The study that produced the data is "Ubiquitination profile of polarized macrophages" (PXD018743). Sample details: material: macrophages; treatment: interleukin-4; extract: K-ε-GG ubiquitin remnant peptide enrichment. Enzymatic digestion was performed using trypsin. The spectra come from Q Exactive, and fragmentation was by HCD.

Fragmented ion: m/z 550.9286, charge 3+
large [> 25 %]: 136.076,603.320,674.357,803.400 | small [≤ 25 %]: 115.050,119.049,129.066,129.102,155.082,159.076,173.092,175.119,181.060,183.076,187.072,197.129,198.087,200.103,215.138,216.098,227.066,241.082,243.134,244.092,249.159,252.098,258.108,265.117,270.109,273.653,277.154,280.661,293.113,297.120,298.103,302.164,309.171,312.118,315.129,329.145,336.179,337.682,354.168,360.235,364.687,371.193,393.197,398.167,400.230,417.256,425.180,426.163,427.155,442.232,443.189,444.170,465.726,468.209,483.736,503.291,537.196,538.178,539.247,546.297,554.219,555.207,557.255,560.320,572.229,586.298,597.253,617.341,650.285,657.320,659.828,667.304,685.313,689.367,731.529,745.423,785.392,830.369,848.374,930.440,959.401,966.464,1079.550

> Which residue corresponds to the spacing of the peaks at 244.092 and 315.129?
Gap 71.037: alanine (A), residue mass 71.037.

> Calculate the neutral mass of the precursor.
Using (m/z − 1.00728) × 3, the mass is 1649.764 Da.

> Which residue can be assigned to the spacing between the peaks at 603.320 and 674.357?
The separation is 71.037, consistent with alanine (A) at residue mass 71.037.

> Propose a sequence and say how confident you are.
QDAQELYEAGEK(+114.04)R
Estimated confidence: confident

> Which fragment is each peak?
129.066 -> internal AG | 136.076 -> imm Y | 159.076 -> internal DA-CO | 175.119 -> y1 | 187.072 -> internal DA | 200.103 -> internal AQ | 215.138 -> internal EL-CO | 216.098 -> a2 | 227.066 -> b2-NH3 | 243.134 -> internal EL | 244.092 -> b2 | 249.159 -> internal LY-CO | 258.108 -> internal QE | 265.117 -> internal YE-CO | 273.653 -> y3++ | 277.154 -> internal LY | 293.113 -> internal YE | 297.120 -> b3-H2O | 298.103 -> b3-NH3 | 302.164 -> y4++ | 315.129 -> b3 | 329.145 -> internal AQE | 337.682 -> y5++ | 371.193 -> internal QEL | 393.197 -> y6-H2O++ | 400.230 -> y2-NH3 | 417.256 -> y2 | 425.180 -> b4-H2O | 426.163 -> b4-NH3 | 442.232 -> internal AQEL | 443.189 -> b4 | 444.170 -> internal DAQE | 483.736 -> y7++ | 546.297 -> y3 | 554.219 -> b5-H2O | 555.207 -> b5-NH3 | 572.229 -> b5 | 586.298 -> y4-NH3 | 603.320 -> y4 | 657.320 -> a6 | 659.828 -> y10-H2O++ | 667.304 -> b6-H2O | 674.357 -> y5 | 685.313 -> b6 | 785.392 -> y6-H2O | 803.400 -> y6 | 830.369 -> b7-H2O | 848.374 -> b7 | 959.401 -> b8-H2O | 966.464 -> y7 | 1079.550 -> y8

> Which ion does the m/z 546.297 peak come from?
m/z 546.297: y3, the last 3 residues (EKR), charge 1+.

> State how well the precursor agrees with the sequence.
Compared with the calculated m/z (550.9288), the error amounts to -0.3 ppm.

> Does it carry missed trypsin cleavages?
The peptide contains none.